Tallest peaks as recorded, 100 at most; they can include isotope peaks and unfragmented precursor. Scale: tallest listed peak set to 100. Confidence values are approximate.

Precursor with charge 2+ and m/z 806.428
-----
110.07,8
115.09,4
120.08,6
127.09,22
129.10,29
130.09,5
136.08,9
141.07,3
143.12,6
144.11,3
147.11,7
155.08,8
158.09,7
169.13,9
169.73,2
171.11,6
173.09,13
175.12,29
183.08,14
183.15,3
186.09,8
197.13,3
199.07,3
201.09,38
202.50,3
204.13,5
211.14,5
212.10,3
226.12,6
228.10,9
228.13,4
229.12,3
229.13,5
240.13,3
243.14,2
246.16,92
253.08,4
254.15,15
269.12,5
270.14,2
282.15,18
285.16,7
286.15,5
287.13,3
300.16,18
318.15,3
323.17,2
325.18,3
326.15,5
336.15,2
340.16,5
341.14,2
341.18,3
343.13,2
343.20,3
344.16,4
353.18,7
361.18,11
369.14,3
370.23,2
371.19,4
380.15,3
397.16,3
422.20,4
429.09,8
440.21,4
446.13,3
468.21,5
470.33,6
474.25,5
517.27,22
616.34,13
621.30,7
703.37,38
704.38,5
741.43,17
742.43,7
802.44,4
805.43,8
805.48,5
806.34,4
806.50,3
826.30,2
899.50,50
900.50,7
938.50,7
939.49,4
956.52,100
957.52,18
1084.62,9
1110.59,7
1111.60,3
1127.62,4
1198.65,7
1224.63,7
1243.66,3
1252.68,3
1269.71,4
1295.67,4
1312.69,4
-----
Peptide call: EAVANK(carb)GPVSVGVDAR
Posterior probability: 99%
PTMs: carbamylation on K6
Molecular formula: C67H114N22O24
Calculated mass: 1610.8376 Da
Share of listed intensity explained: 70%
Residues the ladder does not order: E1-A2, G12-V13
Fragment assignments:
127.09 → internal-GP-CO
143.12 → internal-AV-CO
155.08 → internal-GP
158.09 → y1-NH3
169.13 → internal-PV-CO
171.11 → internal-AV
173.09 → a2
175.12 → y1
183.08 → b2-H2O
186.09 → internal-AN
197.13 → internal-PV
201.09 → b2
229.13 → y2-NH3
246.16 → y2
254.15 → internal-GPV
282.15 → b3-H2O
285.16 → internal-VAN
286.15 → internal-NK(carb)
300.16 → b3
341.18 → internal-GPVS
343.20 → a4
344.16 → y3-NH3
353.18 → b4-H2O
361.18 → y3
371.19 → b4
468.21 → b5-NH3
517.27 → y5
616.34 → y6
703.37 → y7
704.38 → y7 isotope
802.44 → y8
899.50 → y9
900.50 → y9 isotope
938.50 → y10-H2O
939.49 → y10-H2O isotope
956.52 → y10
957.52 → y10 isotope
1110.59 → y11-NH3
1111.60 → y11-NH3 isotope
1127.62 → y11
1224.63 → y12-NH3
1295.67 → y13-NH3
1312.69 → y13

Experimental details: Species: Homo sapiens. Recorded for this sample: clinical group: histologically normal; time: adult; material: monocytes; extract: SDS-PAGE gel protein fractionation; method: gel fractionation, LTQ Orbitrap Velos; fraction: 08. Proteolytic enzyme: trypsin. Fragmentation method: HCD.